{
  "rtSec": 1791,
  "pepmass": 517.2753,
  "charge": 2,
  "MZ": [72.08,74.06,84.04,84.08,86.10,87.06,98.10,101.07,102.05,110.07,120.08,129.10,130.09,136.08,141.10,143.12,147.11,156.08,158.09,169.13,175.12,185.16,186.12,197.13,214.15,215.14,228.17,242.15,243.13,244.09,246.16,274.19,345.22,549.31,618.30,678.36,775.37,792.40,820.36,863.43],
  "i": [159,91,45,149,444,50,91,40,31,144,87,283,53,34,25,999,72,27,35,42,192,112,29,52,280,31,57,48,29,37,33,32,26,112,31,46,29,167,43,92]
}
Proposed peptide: (+57.02)-LANEGFVAR (probable)
Calculated mass: 1032.5352 Da
Mass error: +0.8 ppm
Matched intensity: 66%
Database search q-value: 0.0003
Source protein: Valine--tRNA ligase (valS, Q8XCB3)
Protein positions: 910-918
Neutral mass: 1032.536 Da
Stretches of unproven order: G5-F6
What each peak is: 175.12 = y(1); 246.16 = y(2); 345.22 = y(3); 549.31 = y(5); 678.36 = y(6); 792.40 = y(7); 863.43 = y(8); 242.15 = b(2); 158.09 = y(1)-NH3; 775.37 = y(7)-NH3; 143.12 = a(1); 214.15 = a(2); 244.09 = int. NE; 72.08 = immonium V; 84.04 = immonium E-H2O; 86.10 = immonium L/I; 87.06 = immonium N; 102.05 = immonium E; 120.08 = immonium F

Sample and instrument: Sample organism: Escherichia coli. Cleaved with trypsin. How were the spectra acquired? On Q Exactive, using HCD.